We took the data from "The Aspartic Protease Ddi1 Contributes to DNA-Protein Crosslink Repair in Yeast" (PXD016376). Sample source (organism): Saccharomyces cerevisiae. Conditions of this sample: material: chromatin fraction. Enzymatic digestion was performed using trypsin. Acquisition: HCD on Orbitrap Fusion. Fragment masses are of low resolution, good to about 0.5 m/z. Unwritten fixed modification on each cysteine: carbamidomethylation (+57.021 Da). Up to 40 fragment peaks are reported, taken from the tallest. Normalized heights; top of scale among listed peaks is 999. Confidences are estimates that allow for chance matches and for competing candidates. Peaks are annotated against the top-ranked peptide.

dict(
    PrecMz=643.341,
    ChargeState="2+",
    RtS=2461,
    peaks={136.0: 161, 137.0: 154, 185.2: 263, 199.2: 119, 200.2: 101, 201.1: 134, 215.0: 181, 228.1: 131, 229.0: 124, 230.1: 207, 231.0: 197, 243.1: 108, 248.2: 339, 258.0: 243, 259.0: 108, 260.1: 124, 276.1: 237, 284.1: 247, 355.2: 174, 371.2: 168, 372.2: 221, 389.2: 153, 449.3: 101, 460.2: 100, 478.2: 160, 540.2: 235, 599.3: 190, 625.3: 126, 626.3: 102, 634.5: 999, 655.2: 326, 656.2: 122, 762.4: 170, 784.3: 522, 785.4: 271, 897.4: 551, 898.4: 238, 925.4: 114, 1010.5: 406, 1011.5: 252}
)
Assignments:
185.2 y(1)
248.2 a(2)
258.0 b(2)-H2O
276.1 b(2)
284.1 y(2)
371.2 b(3)-H2O
372.2 b(3)-NH3
389.2 b(3)
449.3 y(7)++
540.2 y(4)
634.5 prec-H2O++
655.2 y(5)
656.2 y(5) iso1
784.3 y(6)
785.4 y(6) iso1
897.4 y(7)
898.4 y(7) iso1
1010.5 y(8)
1011.5 y(8) iso1
Matches:
#1 QFIIEDQQVR[Label:13C(6)15N(4)] [near certain]
Modified residues: a heavy SILAC label on R10
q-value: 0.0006
Source protein: Chromo domain-containing protein 1 (CHD1, P32657)
Location: 248-257
Species: Saccharomyces cerevisiae